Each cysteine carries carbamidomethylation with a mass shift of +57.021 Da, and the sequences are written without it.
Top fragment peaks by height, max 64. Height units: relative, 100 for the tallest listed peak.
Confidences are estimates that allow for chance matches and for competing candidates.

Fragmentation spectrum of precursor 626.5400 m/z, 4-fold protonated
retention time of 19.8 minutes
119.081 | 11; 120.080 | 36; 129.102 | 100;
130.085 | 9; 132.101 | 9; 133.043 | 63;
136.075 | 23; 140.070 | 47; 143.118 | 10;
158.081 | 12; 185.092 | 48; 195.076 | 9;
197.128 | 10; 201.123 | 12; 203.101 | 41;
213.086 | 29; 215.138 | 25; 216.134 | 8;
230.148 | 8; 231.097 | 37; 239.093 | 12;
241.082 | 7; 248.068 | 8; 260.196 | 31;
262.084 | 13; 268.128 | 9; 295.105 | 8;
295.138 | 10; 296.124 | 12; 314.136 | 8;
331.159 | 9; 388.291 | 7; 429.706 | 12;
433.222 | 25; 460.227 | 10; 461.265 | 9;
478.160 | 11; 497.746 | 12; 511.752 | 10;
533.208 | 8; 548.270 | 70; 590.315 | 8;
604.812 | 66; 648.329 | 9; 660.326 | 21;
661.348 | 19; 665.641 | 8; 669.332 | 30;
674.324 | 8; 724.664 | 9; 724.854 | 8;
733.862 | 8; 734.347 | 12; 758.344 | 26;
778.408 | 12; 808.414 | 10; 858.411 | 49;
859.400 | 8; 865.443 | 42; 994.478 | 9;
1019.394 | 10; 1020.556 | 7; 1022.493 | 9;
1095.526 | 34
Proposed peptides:
* ETTCSKESNEELTESCETKKL (fairly confident, 90%)
Modifications: only the fixed ones; Formula: C99H167N27O44S2; Calculated mass: 2502.1102 Da; Error: +8.3 ppm; Explained intensity: 54%; Backbone bonds with an ion: 11 of 20; Species: Homo sapiens; Measured neutral mass: 2502.131 Da
Assignments: 132.101: y1, 133.043: C(cam) immonium, 197.128: int. LT-H2O, 203.101: a2, 213.086: b2-H2O, 215.138: int. LT, 216.134: int. SK, 230.148: int. TK, 231.097: b2, 248.068: int. CS, 260.196: y2, 262.084: int. TC, 314.136: b3-H2O, 388.291: y3, 433.222: y7 2+, 478.160: int. TESC, 497.746: y8 2+, 548.270: y9 2+, 604.812: y10 2+, 660.326: y11-H2O 2+, 669.332: y11 2+, 724.664: y18 3+, 724.854: y12-H2O 2+, 758.344: y19 3+, 778.408: y6, 865.443: y7, 994.478: y8, 1019.394: b9-H2O, 1095.526: y9

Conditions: The sample was taken from Homo sapiens. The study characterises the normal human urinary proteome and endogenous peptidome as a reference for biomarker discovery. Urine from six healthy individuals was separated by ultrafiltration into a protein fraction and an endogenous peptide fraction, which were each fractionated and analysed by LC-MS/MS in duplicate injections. Conditions of this sample: material: urine; clinical group: healthy; extract: protein fraction (ultrafiltration retentate, digested); fraction: fraction 6; method: LC-MS/MS, Q Exactive. Which fragmentation method? HCD.